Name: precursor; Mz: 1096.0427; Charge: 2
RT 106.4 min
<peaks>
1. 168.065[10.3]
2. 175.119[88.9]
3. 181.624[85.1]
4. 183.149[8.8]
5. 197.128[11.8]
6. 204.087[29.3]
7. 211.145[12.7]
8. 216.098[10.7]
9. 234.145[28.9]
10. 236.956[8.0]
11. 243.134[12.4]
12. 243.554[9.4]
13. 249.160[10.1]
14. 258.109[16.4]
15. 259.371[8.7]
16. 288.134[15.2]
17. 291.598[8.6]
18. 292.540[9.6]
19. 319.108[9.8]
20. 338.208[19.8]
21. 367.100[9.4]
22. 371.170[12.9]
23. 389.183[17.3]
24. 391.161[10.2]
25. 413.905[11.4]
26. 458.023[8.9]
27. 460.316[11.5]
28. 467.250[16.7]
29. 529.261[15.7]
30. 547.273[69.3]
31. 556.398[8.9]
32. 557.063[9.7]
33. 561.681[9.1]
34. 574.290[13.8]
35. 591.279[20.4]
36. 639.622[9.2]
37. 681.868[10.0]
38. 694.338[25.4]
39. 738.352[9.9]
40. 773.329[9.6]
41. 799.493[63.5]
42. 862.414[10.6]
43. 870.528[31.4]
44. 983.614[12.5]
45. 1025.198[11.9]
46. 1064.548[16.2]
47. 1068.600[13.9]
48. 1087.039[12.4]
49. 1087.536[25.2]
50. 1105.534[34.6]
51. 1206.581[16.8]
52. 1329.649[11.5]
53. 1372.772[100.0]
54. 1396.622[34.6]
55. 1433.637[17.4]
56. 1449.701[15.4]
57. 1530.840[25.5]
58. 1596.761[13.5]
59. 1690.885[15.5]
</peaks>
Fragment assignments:
234.145 y2
547.273 y5
694.338 y6
1105.534 y9
1206.581 y10
1449.701 y12
1596.761 y13
338.208 b3
467.250 b4
529.261 y5-H2O
197.128 a2
1087.039 p-H2O++
1087.536 p-NH3++
391.161 int. QFD
Candidate sequences:
#1 [Gln->pyro-Glu]-QLLEQFDKTPWQFPTDSK - high, 99%
Elemental formula: C102H147N23O31 | Calculated monoisotopic mass: 2190.0633 Da | Precursor mass error: +3.4 ppm | Backbone bonds with an ion: 9 of 17 | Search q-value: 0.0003 | Neutral mass: 2190.071 Da | Order not shown by the fragments: Q1-L3, D7-K8, P10-Q12, P14-D16, S17-K18

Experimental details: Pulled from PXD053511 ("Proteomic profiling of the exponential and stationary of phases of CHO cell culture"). Taxon: Cricetulus griseus. Recorded for this sample: strain: CHO-K1GS (non-antibody producing); material: cell pellet; medium: CD FortiCHO with 4 mM L-glutamine; treatment: cycloheximide before harvest; dose: 100 µg/ml for 5 min; time: 96 h (exponential phase). The protease here was trypsin. Measured on Orbitrap Eclipse (HCD).